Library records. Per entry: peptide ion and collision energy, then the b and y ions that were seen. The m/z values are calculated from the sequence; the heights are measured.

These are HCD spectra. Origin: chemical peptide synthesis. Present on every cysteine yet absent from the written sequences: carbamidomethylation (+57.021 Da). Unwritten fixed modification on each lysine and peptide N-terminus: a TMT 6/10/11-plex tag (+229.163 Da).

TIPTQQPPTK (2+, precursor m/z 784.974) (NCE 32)
331.218 (3799) = b1
376.276 (1300) = y1
444.302 (6401) = b2
477.323 (200) = y2
563.327 (500) = y8^2
574.376 (1200) = y3
619.869 (200) = y9^2
642.402 (500) = b4
671.429 (10000) = y4
770.461 (1100) = b5
799.488 (600) = y5
898.520 (3000) = b6
927.546 (200) = y6
995.572 (100) = b7
1028.594 (300) = y7
1125.646 (5200) = y8
1238.731 (300) = y9

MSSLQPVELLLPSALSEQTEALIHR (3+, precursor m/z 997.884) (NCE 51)
175.119 (1801) = y1
312.178 (600) = y2
361.211 (1600) = b1
420.240 (300) = y7^2
425.262 (300) = y3
448.243 (1600) = b2
535.275 (6499) = b3
538.346 (200) = y4
609.383 (500) = y5
648.359 (5498) = b4
738.426 (200) = y6
776.417 (10000) = b5
839.473 (100) = y7
873.470 (200) = b6
967.532 (200) = y8
972.539 (400) = b7
1101.581 (600) = b8
1183.607 (200) = y10

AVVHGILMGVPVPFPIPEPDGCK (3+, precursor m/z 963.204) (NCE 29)
318.705 (263) = b4^2
347.216 (3157) = b5^2
376.276 (1578) = y1
400.276 (526) = b2
403.207 (2106) = y5^2
403.758 (3157) = b6^2
460.300 (3420) = b7^2
499.344 (789) = b3
516.255 (2896) = y7^2
525.820 (1053) = b8^2
554.331 (7104) = b9^2
593.328 (2632) = y3
603.865 (3684) = b10^2
621.323 (1316) = y9^2
636.403 (1053) = b4
652.392 (526) = b11^2
693.424 (789) = b5
701.926 (1316) = b12^2
743.384 (1842) = y11^2
805.408 (4473) = y5
806.509 (1316) = b6
841.445 (526) = y13^2
919.593 (1053) = b7
934.450 (263) = y6
1031.503 (10000) = y7
1050.633 (1578) = b8
1107.655 (2106) = b9
1144.587 (526) = y8
1206.723 (5000) = b10
1241.640 (3420) = y9
1303.776 (263) = b11
1388.708 (526) = y10
1402.844 (2106) = b12
1485.761 (2632) = y11
1646.965 (263) = b14
1681.882 (789) = y13

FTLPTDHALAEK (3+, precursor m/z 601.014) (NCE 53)
376.276 (3201) = y1
377.239 (6899) = b1
478.286 (10000) = b2
505.318 (1300) = y2
521.282 (200) = b7^2
576.355 (1600) = y3
591.370 (5400) = b3
688.423 (200) = b4
689.440 (800) = y4
760.477 (400) = y5
789.471 (300) = b5
904.498 (1899) = b6